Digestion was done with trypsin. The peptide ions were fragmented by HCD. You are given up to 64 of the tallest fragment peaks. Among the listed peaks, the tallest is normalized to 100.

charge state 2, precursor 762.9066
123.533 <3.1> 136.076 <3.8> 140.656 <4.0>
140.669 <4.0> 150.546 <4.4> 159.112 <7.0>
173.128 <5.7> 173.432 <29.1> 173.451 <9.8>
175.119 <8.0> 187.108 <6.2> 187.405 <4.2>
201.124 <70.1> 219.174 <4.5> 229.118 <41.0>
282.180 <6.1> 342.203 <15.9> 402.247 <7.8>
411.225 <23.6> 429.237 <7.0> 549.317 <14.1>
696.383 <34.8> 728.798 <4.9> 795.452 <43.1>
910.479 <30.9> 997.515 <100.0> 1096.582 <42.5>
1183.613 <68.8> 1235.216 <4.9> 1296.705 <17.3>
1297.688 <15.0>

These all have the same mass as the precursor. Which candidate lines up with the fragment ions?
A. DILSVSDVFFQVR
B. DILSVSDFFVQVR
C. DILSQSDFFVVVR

Choice A (DILSVSDVFFQVR).

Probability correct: 0.99
Explained peaks: 159.11 int SV-CO, 175.12 y1, 187.11 int SV, 201.12 a2, 229.12 b2, 342.20 b3, 402.25 y3, 411.23 b4-H2O, 429.24 b4, 549.32 y4, 696.38 y5, 795.45 y6, 910.48 y7, 997.52 y8, 1096.58 y9, 1183.61 y10, 1296.71 y11